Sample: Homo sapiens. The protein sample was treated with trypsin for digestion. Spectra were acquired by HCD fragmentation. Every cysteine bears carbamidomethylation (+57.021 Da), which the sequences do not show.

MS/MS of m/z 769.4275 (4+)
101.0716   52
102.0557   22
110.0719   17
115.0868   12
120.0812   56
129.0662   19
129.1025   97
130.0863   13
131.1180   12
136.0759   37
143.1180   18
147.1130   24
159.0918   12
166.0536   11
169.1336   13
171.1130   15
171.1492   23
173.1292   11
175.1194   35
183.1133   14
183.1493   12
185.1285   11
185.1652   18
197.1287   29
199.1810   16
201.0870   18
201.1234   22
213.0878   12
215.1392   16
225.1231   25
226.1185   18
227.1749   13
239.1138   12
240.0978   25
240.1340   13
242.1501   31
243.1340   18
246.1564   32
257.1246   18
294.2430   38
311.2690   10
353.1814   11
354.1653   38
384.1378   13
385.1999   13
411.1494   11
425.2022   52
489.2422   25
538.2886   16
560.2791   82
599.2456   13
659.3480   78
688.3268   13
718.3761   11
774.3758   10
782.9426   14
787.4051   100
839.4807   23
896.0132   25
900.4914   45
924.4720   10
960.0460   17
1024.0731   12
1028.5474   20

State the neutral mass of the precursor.
A neutral mass of 3073.681 Da follows from (m/z − 1.00728) × 4.

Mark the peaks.
175.1194 y1, 246.1564 y2, 489.2422 y4, 560.2791 y5, 659.3480 y6, 787.4051 y7, 900.4914 y8, 1028.5474 y9, 225.1231 b2, 354.1653 b3, 425.2022 b4, 538.2886 b5, 924.4720 b8, 782.9426 b14++, 839.4807 b15++, 896.0132 b16++, 960.0460 b17++, 1024.0731 b18++, 385.1999 y7-H2O++, 197.1287 a2, 143.1180 int VA-CO, 171.1130 int VA, 185.1285 int AL, 199.1810 int IL-CO, 201.0870 int EA, 215.1392 int LE-CO, 227.1749 int IL, 242.1501 int LQ, 243.1340 int LE, 257.1246 int QQ, 101.0716 imm Q, 102.0557 imm E

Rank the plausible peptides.
- (pyro)-QLEALEKEKAAKLEILQQQLQVANEAR (prob. 0.99)